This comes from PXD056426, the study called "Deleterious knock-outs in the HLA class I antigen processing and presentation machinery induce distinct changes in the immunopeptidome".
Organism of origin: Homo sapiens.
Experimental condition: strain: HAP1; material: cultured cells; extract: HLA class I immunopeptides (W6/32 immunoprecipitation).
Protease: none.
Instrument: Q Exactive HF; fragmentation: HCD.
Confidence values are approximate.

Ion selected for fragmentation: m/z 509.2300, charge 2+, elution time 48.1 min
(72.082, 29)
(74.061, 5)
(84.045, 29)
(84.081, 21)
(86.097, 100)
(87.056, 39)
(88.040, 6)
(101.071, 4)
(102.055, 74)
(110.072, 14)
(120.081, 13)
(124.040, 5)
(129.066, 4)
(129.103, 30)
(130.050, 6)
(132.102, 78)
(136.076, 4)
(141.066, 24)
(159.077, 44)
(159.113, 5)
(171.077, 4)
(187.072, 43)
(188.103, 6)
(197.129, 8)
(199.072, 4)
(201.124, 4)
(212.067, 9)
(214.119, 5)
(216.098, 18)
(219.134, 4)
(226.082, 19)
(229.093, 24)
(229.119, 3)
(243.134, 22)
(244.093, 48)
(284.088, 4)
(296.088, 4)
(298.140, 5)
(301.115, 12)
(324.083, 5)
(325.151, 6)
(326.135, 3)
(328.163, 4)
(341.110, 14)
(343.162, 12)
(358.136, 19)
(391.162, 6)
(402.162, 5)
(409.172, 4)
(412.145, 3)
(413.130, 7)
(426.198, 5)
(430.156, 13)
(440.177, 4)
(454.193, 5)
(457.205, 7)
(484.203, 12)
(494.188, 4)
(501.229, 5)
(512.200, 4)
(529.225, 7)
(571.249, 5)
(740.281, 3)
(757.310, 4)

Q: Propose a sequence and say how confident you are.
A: GENEVNNEL - almost certain

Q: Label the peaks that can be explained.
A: imm. V = 72.082 | imm. E-H2O = 84.045 | imm. L/I = 86.097 | imm. N = 87.056 | imm. E = 102.055 | y1 = 132.102 | a2 = 159.077 | b2 = 187.072 | y2-H2O = 243.134 | b3-NH3 = 284.088 | b3 = 301.115 | int(NEV-H2O) = 325.151 | int(VNN) = 328.163 | int(NEV) = 343.162 | int(NNE) = 358.136 | a4 = 402.162 | b4-H2O = 412.145 | b4-NH3 = 413.130 | b4 = 430.156 | int(NEVN) = 457.205 | a5 = 501.229 | b5-NH3 = 512.200 | b5 = 529.225 | b7-NH3 = 740.281 | b7 = 757.310

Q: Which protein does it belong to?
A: CYFIP-related Rac1 interactor B (CYRIB, Q9NUQ9), residues 175 to 183.